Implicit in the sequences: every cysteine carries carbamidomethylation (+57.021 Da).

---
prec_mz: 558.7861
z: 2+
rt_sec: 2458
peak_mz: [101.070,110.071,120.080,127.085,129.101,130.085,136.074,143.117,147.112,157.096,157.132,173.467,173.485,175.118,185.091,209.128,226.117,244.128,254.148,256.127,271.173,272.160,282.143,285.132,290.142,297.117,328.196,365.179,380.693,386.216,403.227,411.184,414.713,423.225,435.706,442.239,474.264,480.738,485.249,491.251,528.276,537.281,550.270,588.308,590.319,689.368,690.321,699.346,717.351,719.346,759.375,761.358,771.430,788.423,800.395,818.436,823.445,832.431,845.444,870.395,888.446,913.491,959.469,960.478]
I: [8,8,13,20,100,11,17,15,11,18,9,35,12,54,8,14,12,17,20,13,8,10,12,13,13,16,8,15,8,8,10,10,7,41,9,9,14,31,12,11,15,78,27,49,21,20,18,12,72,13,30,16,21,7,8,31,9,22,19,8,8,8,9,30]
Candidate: (carb)-LDKENAIDR
Estimated confidence: 45%
Also possible: (carb)-LDKENALDR [45%]
Leucine and isoleucine cannot be told apart here.
Explained peaks (top candidate):
175.118 y1
290.142 y2
403.227 y3
474.264 y4
588.308 y5
717.351 y6
845.444 y7
423.225 y7²⁺
960.478 y8
480.738 y8²⁺
157.096 b1
699.346 y6-H2O
414.713 y7-NH3²⁺
256.127 b4-H2O²⁺
129.101 a1
244.128 a2
550.270 prec-NH3²⁺

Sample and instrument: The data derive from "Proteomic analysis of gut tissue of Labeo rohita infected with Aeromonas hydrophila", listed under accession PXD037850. The sample under study is from Labeo rohita. Experimental condition: material: intestine tissue; treatment: vehicle (PBS injection); time: 48 hours post infection. Digestion: trypsin. Spectra were recorded on Orbitrap Fusion using HCD fragmentation.